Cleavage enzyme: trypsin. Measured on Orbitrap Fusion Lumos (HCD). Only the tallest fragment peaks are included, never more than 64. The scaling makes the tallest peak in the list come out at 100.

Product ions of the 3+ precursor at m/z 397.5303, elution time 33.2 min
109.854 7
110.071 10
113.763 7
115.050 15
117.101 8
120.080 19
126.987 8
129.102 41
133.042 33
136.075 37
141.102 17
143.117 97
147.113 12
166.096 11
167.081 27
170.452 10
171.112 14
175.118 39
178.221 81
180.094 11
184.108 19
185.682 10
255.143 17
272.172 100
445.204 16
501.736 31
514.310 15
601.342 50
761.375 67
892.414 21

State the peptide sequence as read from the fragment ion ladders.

The precursor ion (m/z 397.5303, charge 3+) has a neutral mass of 1189.569 Da.

y series, read from the C-terminus, starting from water plus a proton (19.018):
y1 175.118: +156.100 = R
y2 272.172: +97.054 = P
y(n) 514.310: +242.138 = a gap (could be E + L/I, or K + N, in either order)
y(n) 601.342: +87.032 = S
y(n) 761.375: +160.033 = C(+57.02)
y(n) 892.414: +131.039 = M
Subtracting the last y ion from MH+: 298.16 = a gap that this step does not resolve

These singly charged ions give only part of the sequence: [gap 298.16]MC(+57.02)S[gap 242.138]PR.

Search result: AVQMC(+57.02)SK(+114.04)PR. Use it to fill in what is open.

- AVQ: calculated 298.164, observed 298.16
- K(+114.04): calculated 242.138, observed 242.138
The peptide's calculated mass is 1189.570 Da.

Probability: 99%
Matched peaks: 175.118: y1, 272.172: y2, 514.310: y3, 601.342: y4, 761.375: y5, 892.414: y6, 171.112: b2, 255.143: y2-NH3, 501.736: y7-H2O(2+), 143.117: a2, 133.042: immonium C(cam)